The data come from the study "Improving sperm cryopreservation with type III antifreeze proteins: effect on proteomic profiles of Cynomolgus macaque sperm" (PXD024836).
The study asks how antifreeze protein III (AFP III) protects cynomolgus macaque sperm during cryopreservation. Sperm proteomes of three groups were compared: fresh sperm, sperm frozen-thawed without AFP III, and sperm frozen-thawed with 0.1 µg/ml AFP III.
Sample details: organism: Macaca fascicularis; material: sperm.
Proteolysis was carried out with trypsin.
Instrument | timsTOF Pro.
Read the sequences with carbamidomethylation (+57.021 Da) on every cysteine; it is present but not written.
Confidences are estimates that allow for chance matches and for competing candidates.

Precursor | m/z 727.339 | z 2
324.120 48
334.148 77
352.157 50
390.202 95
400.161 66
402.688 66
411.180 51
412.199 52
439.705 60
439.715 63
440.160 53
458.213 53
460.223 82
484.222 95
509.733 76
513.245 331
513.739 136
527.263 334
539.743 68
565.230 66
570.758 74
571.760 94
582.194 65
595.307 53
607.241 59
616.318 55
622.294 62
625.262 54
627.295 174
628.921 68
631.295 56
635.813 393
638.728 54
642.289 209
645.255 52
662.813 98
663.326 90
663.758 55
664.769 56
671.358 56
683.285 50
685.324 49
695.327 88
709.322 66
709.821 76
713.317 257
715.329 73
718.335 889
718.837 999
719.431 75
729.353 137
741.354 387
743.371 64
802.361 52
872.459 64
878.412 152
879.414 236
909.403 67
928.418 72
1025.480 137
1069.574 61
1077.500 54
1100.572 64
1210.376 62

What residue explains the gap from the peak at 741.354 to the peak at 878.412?
For a gap of 137.058, the match is histidine (H), with residue mass 137.059.

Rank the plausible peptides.
EALDFHVDHQSR, probability 99%

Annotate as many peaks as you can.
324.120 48 none
334.148 77 none
352.157 50 internal HVD
390.202 95 y3
400.161 66 none
402.688 66 none
411.180 51 b4-18
412.199 52 none
439.705 60 none
439.715 63 y7(2+)
440.160 53 none
458.213 53 none
460.223 82 none
484.222 95 none
509.733 76 none
513.245 331 y8(2+)
513.739 136 none
527.263 334 y4
539.743 68 none
565.230 66 none
570.758 74 y9(2+)
571.760 94 none
582.194 65 none
595.307 53 none
607.241 59 none
616.318 55 none
622.294 62 none
625.262 54 y5-17
627.295 174 y10(2+)
628.921 68 none
631.295 56 none
635.813 393 none
638.728 54 none
642.289 209 y5
645.255 52 none
662.813 98 y11(2+)
663.326 90 none
663.758 55 none
664.769 56 none
671.358 56 none
683.285 50 none
685.324 49 a6
695.327 88 none
709.322 66 none
709.821 76 none
713.317 257 b6
715.329 73 none
718.335 889 parent-18(2+)
718.837 999 parent-18(2+) 13C
719.431 75 none
729.353 137 none
741.354 387 y6
743.371 64 none
802.361 52 none
872.459 64 none
878.412 152 y7
879.414 236 none
909.403 67 b8-18
928.418 72 none
1025.480 137 y8
1069.574 61 none
1077.500 54 none
1100.572 64 none
1210.376 62 none

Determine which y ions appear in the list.
y3, y4, y5, y6, y7, y8, y9, y10 and y11.

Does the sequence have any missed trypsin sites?
No site was missed.